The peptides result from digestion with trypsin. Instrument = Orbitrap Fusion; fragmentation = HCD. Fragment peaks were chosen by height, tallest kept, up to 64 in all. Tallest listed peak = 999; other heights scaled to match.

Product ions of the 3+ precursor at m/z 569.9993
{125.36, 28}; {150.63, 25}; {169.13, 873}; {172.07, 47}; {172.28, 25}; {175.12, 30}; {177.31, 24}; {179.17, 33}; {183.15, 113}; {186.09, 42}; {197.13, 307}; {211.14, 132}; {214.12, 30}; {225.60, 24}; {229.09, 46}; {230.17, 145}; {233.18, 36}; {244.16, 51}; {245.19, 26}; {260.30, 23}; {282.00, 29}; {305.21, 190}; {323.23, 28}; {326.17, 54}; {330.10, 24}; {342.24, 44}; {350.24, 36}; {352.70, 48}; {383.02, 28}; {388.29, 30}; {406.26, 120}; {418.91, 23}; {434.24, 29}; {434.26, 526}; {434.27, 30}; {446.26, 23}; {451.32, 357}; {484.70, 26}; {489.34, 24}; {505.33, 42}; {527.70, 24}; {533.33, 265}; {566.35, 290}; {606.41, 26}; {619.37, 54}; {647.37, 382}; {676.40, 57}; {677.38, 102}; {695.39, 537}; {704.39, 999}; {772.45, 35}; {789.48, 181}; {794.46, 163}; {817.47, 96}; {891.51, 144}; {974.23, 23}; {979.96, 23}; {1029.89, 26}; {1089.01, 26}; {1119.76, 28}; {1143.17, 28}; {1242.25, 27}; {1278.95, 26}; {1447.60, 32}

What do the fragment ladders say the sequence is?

Precursor m/z 569.9993 at 3+ works out to 1706.976 Da neutral mass.

y series, C-terminal end first, starting from the mass of water plus a proton (19.018):
y1 451.32: +432.30 = K(+304.21)
y2 566.35: +115.03 = D
y3 695.39: +129.04 = E
y4 794.46: +99.07 = V
y5 891.51: +97.05 = P
Mass difference, last y ion to MH+: 816.47 = an unresolved gap

b-ion ladder, read starting at the N-terminus, from a single proton (1.007):
b1 434.26: +433.25 = E with the terminal +304.21
b2 533.33: +99.07 = V
b3 647.37: +114.04 = N
b4 704.39: +57.02 = G
b5 817.47: +113.08 = L/I

The match is (tmtpro)-EVNGIPVEDK(tmtpro) (calculated mass 1706.970 Da). The steps do not tell L from I, so the letters chosen there are not shown by the ladders.

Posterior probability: 0.99
Peak assignments:
704.39  b4
169.13  PV-CO internal
695.39  y3
434.26  b1
647.37  b3
451.32  y1
197.13  PV internal
566.35  y2
533.33  b2
305.21  intact tag
789.48  a5
794.46  y4
891.51  y5
211.14  IP internal
406.26  a1
183.15  IP-CO internal
677.38  y3-H2O
817.47  b5
676.40  a4
326.17  PVE internal
619.37  a3
172.07  NG internal
505.33  a2
214.12  VN internal
446.26  y5(2+)